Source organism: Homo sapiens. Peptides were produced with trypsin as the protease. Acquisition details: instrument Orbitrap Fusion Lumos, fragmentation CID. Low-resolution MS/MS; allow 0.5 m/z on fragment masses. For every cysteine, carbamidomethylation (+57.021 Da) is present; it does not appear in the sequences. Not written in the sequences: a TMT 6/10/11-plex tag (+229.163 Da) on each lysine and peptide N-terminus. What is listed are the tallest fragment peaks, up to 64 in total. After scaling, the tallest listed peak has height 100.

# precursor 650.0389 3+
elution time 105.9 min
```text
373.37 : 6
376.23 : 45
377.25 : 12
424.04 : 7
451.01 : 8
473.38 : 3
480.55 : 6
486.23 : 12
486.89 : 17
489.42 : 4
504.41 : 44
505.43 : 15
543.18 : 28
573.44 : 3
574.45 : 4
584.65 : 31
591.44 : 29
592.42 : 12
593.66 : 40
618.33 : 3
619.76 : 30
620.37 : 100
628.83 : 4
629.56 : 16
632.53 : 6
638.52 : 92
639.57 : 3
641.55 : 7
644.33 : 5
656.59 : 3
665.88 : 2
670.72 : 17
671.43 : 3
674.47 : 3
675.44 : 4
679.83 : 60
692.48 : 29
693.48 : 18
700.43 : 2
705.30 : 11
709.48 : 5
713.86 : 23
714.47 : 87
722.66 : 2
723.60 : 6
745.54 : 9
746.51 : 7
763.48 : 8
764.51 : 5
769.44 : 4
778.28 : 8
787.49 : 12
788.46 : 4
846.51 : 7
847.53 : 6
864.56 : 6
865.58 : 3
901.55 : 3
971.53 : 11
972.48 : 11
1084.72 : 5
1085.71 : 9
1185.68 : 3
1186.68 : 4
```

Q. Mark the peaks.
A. y1 +K (376.23), y2 +Q (504.41), y3 +S (591.44), y4 +T (692.48), y5 +A (763.48), y6 +T (864.56), y7^2 +L (489.42), b5 (787.49), b6^2 +I (451.01), b7 +A (971.53), b7^2 (486.23), b8 +L (1084.72), b8^2 (543.18), b9 +T (1185.68), b9^2 (593.66), b11^2 +AT (679.83), y3-H2O (573.44), y3-NH3 (574.45), y4-H2O (674.47), y4-NH3 (675.44), y5-H2O (745.54), y6-H2O (846.51), b5-H2O (769.44), b9-H2O^2 (584.65), b10-H2O^2 (619.76), b11-H2O^2 (670.72), b12-H2O^2 (713.86), y1 iso1 (377.25), y2 iso1 (505.43), y3 iso1 (592.42), b5 iso1 (788.46), y6 iso1 (865.58)

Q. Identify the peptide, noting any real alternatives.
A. LEAEDIALTATSQK
ID confidence: confident, 99%
Other possibilities: -

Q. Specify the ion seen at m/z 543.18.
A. It is b8^2 at m/z 543.18: the first 8 residues (LEAEDIAL), charge 2+.

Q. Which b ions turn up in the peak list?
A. b5, b6, b7, b8, b9 and b11.

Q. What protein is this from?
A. Gamma-parvin (PARVG, Q9HBI0), residues 90 to 103.

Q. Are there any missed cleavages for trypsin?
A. None were missed.